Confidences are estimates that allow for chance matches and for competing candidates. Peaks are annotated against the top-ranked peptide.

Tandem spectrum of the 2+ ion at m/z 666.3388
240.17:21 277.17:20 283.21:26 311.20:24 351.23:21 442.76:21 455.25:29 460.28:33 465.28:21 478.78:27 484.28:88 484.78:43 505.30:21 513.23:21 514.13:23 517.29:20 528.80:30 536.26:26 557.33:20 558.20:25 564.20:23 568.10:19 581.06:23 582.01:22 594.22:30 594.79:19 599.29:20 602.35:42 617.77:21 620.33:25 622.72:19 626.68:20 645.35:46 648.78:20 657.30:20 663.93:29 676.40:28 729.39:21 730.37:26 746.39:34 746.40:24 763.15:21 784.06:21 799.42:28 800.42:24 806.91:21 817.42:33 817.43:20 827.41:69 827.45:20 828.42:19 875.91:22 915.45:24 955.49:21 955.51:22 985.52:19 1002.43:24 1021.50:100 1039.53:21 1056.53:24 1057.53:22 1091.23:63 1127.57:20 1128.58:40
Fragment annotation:
240.17,b3
283.21,a4
311.20,b4
505.30,b6 or y5
602.35,b7
657.30,parent-H2O++
730.37,y8
799.42,a10
827.41,y9
955.51,b12
1021.50,y11
1056.53,b13
1127.57,b14
Proposed peptides:
- AAPAPPPPAGGATAW 99%
Molecular formula: C62H90N16O17
Precursor error: -3.0 ppm
Share of listed intensity explained: 25%
Bonds covered: 7 of 14
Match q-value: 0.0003
Species: Homo sapiens

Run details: The sample originates from Homo sapiens. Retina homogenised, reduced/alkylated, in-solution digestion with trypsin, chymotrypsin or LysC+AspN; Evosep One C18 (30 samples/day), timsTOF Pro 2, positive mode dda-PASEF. Recorded for this sample: material: neural retina; clinical group: healthy (no visual impairment). The peptides result from digestion with chymotrypsin. MS used: timsTOF Pro 2. Fragment masses are of low resolution, good to about 0.5 m/z.